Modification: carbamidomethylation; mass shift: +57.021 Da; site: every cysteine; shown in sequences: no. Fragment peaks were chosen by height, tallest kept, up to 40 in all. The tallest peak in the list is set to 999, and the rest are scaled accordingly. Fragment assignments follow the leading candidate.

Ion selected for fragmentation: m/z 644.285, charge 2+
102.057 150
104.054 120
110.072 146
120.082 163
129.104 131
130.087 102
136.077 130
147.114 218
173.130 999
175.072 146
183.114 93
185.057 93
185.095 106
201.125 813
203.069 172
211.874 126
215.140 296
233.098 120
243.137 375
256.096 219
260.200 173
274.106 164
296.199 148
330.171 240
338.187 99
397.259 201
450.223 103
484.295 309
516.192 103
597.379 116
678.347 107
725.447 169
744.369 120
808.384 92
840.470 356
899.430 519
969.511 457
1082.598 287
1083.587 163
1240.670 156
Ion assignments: 899.430 = y6 | 450.223 = y6^2 | 203.069 = b2 +DS | 274.106 = b3 +A | 185.057 = b2-H2O | 256.096 = b3-H2O | 175.072 = a2 | 104.054 = M immonium | 120.082 = F immonium | 136.077 = Y immonium
Candidates:
1) DSADPFYWMR: 45%

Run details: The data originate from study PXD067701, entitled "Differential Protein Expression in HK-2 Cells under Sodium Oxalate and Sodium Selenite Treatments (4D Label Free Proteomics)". The sample under study is from Homo sapiens. Sample conditions: strain: HK-2; material: cells; treatment: sodium oxalate. The proteins were cleaved with trypsin. Mass spectrometer: Q Exactive. Fragmentation method: HCD.